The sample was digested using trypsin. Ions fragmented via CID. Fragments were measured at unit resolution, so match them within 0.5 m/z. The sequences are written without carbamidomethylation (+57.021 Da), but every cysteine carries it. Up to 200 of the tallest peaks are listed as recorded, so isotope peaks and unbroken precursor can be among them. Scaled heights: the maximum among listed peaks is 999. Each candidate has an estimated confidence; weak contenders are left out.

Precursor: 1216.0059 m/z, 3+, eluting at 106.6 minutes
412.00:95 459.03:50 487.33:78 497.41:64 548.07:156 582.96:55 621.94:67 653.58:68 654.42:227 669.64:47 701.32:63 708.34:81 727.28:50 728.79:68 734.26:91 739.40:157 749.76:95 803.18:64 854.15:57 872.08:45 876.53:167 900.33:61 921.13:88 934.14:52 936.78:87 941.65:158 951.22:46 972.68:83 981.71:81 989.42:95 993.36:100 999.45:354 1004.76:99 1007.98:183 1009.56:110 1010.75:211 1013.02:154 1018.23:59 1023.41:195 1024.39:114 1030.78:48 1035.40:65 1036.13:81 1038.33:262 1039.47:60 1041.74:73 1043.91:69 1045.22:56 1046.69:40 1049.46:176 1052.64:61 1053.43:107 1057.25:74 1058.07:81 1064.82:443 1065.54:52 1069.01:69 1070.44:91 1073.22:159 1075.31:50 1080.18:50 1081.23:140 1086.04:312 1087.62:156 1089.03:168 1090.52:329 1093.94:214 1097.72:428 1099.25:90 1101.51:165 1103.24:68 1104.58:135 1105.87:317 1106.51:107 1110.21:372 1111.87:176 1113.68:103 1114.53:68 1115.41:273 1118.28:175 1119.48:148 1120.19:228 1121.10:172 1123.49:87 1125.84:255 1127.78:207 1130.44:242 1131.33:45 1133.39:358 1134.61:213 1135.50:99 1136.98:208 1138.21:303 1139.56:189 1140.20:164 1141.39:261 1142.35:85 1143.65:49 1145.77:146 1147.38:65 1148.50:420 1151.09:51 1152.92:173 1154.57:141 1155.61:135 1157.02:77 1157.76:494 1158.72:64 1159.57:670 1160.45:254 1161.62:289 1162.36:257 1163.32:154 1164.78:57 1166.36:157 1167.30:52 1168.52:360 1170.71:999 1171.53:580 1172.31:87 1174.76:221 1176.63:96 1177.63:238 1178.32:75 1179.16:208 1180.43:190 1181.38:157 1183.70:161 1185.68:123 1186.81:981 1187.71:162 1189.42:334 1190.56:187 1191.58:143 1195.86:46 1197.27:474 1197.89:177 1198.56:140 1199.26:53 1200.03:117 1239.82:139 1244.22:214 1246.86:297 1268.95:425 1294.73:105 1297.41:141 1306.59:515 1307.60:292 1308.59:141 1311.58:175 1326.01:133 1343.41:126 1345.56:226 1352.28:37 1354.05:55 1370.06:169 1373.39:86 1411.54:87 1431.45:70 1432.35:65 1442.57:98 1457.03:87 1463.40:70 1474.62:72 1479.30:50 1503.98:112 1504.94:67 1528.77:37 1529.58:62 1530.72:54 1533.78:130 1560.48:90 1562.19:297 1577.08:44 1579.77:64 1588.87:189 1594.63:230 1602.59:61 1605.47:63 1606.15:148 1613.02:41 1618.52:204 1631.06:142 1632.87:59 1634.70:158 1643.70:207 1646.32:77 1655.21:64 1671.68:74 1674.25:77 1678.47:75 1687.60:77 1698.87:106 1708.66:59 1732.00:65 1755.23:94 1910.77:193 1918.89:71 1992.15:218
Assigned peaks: 701.32: y6+, 999.45: y9+, 1306.59: y12+, 1105.87: y20++, 1268.95: y24++, 1086.04: b22++, 1170.71: b24++, 1643.70: b33++, 1533.78: b17-H2O+, 1632.87: b18-H2O+, 1594.63: y30++ or b32++, 1307.60: y12+ M+1
Sequence: AGTATGRIVAVIGAVVDVQFDEGLPPILNALEVQGR (high)
Modifications: none
Molecular formula: C162H269N45O50
Monoisotopic mass: 3644.9890 Da
Precursor error: +1.9 ppm
Intensity explained: 13%
Neutral mass: 3644.996 Da
Residues whose order the peaks leave open: A1-I12, G13-V16, D17-E22, G23-L24, P25-I27, L28-A30, L31-V33, Q34-R36